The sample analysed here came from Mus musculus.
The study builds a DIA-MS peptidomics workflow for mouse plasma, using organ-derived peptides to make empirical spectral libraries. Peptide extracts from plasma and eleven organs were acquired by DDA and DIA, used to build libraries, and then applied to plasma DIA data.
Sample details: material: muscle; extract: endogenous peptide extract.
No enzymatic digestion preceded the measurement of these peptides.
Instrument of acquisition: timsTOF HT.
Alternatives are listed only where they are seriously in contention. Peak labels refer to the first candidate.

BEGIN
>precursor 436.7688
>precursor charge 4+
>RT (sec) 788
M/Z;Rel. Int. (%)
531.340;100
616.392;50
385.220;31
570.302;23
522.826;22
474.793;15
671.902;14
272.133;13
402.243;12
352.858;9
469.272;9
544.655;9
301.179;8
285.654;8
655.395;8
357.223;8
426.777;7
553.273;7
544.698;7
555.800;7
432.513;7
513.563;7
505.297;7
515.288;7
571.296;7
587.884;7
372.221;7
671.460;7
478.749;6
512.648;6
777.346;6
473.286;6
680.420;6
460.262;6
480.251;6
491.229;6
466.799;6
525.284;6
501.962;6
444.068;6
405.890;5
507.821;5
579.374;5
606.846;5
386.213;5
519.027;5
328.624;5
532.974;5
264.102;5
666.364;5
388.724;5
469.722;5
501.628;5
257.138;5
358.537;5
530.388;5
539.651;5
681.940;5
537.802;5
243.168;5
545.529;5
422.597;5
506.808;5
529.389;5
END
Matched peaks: 529.389 [y4]; 671.460 [y6]; 531.340 [y9^2]; 587.884 [y10^2]; 616.392 [y11^2]; 680.420 [y12^2]; 272.133 [b2]; 385.220 [b3]; 257.138 [b4^2]; 570.302 [b5]; 285.654 [b5^2]; 358.537 [b9^3]; 405.890 [b11^3]; 243.168 [y2-17]; 522.826 [y9-17^2]; 579.374 [y10-17^2]; 671.902 [y12-17^2]; 553.273 [b5-17]; 666.364 [b6-17]; 460.262 [b8-17^2]; 357.223 [a3]; 432.513 [precursor-17^4]
Candidate: RDIQGLPRHAALRKL
Confidence in the match: 0.99
Mods: none; Monoisotopic mass: 1743.0380 Da; Mass error: +4.6 ppm; Matched intensity: 56%; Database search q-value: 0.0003; From protein: EH domain-containing protein 2 (Ehd2, Q8BH64); Taxon: Mus musculus; Precursor neutral mass: 1743.046 Da; Order taken from the database: R1-D2, P7-H9, L12-L15